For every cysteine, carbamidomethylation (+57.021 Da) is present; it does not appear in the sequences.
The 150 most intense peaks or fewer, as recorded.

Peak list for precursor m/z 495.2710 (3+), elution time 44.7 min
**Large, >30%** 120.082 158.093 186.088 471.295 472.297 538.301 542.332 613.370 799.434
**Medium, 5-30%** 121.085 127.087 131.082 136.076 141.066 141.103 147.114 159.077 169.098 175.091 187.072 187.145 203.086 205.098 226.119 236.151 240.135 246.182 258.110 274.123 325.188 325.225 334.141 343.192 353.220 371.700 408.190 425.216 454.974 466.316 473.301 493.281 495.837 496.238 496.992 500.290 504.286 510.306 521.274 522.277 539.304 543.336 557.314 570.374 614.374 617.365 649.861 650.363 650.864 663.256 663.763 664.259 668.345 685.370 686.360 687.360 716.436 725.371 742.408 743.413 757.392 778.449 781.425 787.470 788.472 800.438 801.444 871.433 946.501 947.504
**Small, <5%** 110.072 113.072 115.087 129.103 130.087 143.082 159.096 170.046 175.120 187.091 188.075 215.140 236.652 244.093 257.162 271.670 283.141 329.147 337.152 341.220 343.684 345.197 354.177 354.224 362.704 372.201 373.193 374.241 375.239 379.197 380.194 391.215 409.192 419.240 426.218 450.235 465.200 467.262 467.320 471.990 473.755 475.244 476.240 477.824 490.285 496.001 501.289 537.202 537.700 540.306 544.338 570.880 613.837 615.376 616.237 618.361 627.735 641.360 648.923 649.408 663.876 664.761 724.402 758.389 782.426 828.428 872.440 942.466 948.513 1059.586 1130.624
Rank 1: NAPAALFGEAAPQVK - 99%
Modified residues: none; Explained intensity: 75%; Source protein: Coiled-coil domain-containing protein 120 (CCDC120, Q96HB5); Precursor neutral mass: 1482.791 Da
Peak identities:
internal AA-CO 115.087
immonium F 120.082
immonium F isotope 121.085
y1-H2O 129.103
y1-NH3 130.087
internal AP-CO 141.103
internal AA 143.082
y1 147.114
a2 158.093
internal GE-CO 159.077
a2 isotope 159.096
internal AP 169.098
b2 186.088
internal GE 187.072
b2 isotope 187.091
internal GE isotope 188.075
internal FG 205.098
internal PQ 226.119
y4++ 236.151
y4++ isotope 236.652
internal APA 240.135
y2 246.182
internal GEA 258.110
y5++ 271.670
b3 283.141
internal PQV 325.188
internal GEAA 329.147
internal FGE 334.141
b4-NH3 337.152
internal PAAL 353.220
b4 354.177
internal PAAL isotope 354.224
y7-H2O++ 362.704
y3 374.241
y8-H2O++ 391.215
b5-NH3 408.190
b5-NH3 isotope 409.192
b5 425.216
b5 isotope 426.218
y4 471.295
y4 isotope 472.297
y4 2nd isotope 473.301
y9++ 473.755
internal PAALF 500.290
internal PAALF isotope 501.289
a6 510.306
b6-NH3 521.274
b6-NH3 isotope 522.277
b6 538.301
b6 isotope 539.304
b6 2nd isotope 540.306
y5 542.332
y5 isotope 543.336
y5 2nd isotope 544.338
internal PAALFG 557.314
y6 613.370
y6 isotope 614.374
y6 2nd isotope 615.376
y13++ 649.861
y13++ isotope 650.363
y13++ 2nd isotope 650.864
b7-NH3 668.345
b7 685.370
y7-H2O 724.402
b8-NH3 725.371
y7 742.408
y7 isotope 743.413
y8-H2O 781.425
y8-H2O isotope 782.426
y8 799.434
y8 isotope 800.438
y8 2nd isotope 801.444
b9 871.433
b9 isotope 872.440
b10 942.466
y9 946.501
y9 isotope 947.504
y9 2nd isotope 948.513
y10 1059.586
y11 1130.624

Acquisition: organism=Homo sapiens. The technique used to fragment the peptides was HCD.